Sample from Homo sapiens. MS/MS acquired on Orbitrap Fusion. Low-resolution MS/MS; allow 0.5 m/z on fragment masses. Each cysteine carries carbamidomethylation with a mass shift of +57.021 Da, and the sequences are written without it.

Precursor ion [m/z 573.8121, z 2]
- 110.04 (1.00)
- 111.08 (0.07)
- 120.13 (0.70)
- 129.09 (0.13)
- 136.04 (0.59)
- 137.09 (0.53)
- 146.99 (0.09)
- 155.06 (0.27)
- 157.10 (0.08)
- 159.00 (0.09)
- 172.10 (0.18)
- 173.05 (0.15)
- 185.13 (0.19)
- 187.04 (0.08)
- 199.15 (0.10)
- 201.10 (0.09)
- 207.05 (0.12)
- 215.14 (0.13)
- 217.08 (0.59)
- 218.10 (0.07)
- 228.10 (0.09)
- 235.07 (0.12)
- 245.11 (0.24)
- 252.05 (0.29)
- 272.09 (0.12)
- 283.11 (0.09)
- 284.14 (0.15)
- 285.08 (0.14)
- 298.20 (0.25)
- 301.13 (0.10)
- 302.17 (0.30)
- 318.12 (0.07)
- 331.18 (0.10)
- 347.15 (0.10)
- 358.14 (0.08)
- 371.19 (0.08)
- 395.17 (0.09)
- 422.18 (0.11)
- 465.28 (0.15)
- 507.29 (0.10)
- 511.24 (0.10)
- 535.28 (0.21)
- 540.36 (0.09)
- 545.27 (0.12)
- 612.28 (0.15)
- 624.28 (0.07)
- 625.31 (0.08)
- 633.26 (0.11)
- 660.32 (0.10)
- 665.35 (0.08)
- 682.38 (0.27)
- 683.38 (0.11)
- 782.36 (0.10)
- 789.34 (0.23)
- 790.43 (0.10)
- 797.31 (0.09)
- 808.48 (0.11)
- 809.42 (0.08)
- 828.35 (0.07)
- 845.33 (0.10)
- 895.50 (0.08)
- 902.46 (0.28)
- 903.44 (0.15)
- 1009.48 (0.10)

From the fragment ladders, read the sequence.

A neutral mass of 1145.610 Da follows from the precursor at m/z 573.8121 with charge 2+.

The y-ion series, read from the C-terminus, with a start of 19.018 (water plus a proton):
y? 155.06: +136.04 = unidentified residues
y? 302.17: +147.11 = F
y? 465.28: +163.11 = Y
y? 612.28: +147.00 = F
y? 782.36: +170.08 = a gap, perhaps A + V, or G + L/I
y? 895.50: +113.14 = L/I
y? 1009.48: +113.98 = N
From the last y ion to the whole peptide (MH+): 137.14 = H

b series read N-terminus first; origin at a proton (1.007):
b2 252.05: +251.04 = a gap, perhaps H + N
b4 422.18: +170.13 = a gap, perhaps A + V, or G + L/I
b5 535.28: +113.10 = L/I
b6 682.38: +147.10 = F
b7 845.33: +162.95 = Y
Last b -> MH+ - H2O (whole peptide): 283.28 = a gap, perhaps P + W

Across the two ladders, b 422.18 to the complement of y 782.36: 56.92 = G

What the steps support is HNLGLFYF[gap 136.04]; they leave the rest open. Each L may be isoleucine.

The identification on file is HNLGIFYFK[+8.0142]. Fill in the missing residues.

K[+8.0142] weighs 136.109, for the gap of 136.04.
Peptide mass: 1145.611 Da (calculated).

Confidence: confident, 99%
Fragment assignments:
* 120.13 = F immonium
* 136.04 = Y immonium
* 302.17 = y2
* 252.05 = b2
* 155.06 = y1
* 682.38 = b6
* 535.28 = b5
* 284.14 = y2-18
* 612.28 = y4
* 465.28 = y3
* 235.07 = b2-17
* 683.38 = b6 13C
* 422.18 = b4
* 347.15 = b3-18
* 507.29 = a5
* 1009.48 = y8
* 782.36 = y6
* 845.33 = b7
* 665.35 = b6-17
* 895.50 = y7
* 828.35 = b7-17